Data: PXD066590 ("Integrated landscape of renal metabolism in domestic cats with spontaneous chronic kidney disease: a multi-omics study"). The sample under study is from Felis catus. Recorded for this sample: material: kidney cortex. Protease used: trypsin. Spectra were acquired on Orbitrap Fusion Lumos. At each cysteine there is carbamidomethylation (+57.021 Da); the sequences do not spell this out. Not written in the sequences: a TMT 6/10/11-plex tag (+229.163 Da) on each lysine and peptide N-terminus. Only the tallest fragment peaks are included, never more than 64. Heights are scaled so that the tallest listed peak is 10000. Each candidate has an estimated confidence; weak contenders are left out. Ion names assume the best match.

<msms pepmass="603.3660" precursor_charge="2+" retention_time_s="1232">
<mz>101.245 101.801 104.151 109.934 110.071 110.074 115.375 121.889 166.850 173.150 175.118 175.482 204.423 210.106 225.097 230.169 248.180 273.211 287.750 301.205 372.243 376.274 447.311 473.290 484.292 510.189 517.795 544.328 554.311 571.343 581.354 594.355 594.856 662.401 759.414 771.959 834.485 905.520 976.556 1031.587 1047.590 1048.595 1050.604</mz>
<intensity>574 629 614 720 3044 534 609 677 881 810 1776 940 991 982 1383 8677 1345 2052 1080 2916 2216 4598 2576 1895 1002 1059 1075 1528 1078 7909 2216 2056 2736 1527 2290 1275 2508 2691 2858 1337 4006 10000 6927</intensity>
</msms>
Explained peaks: y1 +K at 376.274, y2 +A at 447.311, y4 +SQ at 662.401, y6 +TA at 834.485, y7 +A at 905.520, b1 +A at 301.205, b2 +A at 372.243, b3 +T at 473.290, b4 +A at 544.328, b6 +SQ at 759.414, a1 at 273.211, precursor-H2O++ at 594.355, precursor-NH3++ at 594.856, tag ion at 230.169
Peptide: AATASQAK
Estimated probability: 0.99
Molecular formula: C46[13C]8H94N12[15N]2O16
Theoretical neutral mass: 1204.7181 Da
Error: -0.6 ppm
Cleavages seen: 6 of 7
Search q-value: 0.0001
From protein: Serpin H1 (SERPINH1, A0ABI7YBK5)
Location: 145-152
Order not shown by the fragments: S5-Q6